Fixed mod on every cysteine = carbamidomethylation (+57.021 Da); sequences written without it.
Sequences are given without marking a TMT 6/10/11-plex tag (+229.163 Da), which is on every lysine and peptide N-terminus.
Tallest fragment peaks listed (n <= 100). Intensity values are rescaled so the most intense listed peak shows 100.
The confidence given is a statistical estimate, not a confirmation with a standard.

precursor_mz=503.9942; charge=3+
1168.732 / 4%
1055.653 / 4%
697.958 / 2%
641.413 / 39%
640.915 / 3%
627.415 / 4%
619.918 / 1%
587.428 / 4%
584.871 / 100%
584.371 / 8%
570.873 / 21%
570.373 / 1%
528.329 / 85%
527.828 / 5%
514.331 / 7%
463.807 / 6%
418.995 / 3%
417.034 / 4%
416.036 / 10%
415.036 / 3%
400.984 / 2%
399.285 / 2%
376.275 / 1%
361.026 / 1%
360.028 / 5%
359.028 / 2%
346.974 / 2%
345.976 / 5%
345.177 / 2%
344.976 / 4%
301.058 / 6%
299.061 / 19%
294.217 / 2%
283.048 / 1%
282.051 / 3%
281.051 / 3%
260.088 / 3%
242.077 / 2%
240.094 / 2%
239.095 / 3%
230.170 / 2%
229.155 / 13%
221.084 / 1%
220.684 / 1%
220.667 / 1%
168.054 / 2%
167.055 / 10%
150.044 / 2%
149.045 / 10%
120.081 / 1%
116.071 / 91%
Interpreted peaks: 116.071 y1 +P | 229.155 y2 +L | 584.371 y5 +EII | 587.428 b1 +K | 294.217 b1(2+) | 399.285 b3(2+) +PL | 463.807 b4(2+) +E | 1055.653 b5 +E | 528.329 b5(2+) | 1168.732 b6 +I | 584.871 b6(2+) | 641.413 b7(2+) +I | 697.958 b8(2+) +L | 230.170 cleaved tag
Candidates, best first:
1) KPLEEIILP (prob. 0.99)
Theoretical neutral mass: 1508.9584 Da; Precursor mass error: +1.6 ppm; Explained intensity: 70%; Bonds covered: 7 of 8; Protein: Nitroreductase domain-containing protein (DQK91_16410, A0A6P1ZDI9); Location: 201-209; Organism: Oceanidesulfovibrio marinus; Residues the ladder does not order: P2-L3

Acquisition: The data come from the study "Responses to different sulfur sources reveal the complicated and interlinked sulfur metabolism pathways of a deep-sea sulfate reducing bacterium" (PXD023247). The material is from Oceanidesulfovibrio marinus. Experimental condition: run type: fraction series; strain: CS1; material: cells. The digestion used trypsin. MS2 spectra: HCD, acquired on Q Exactive Plus.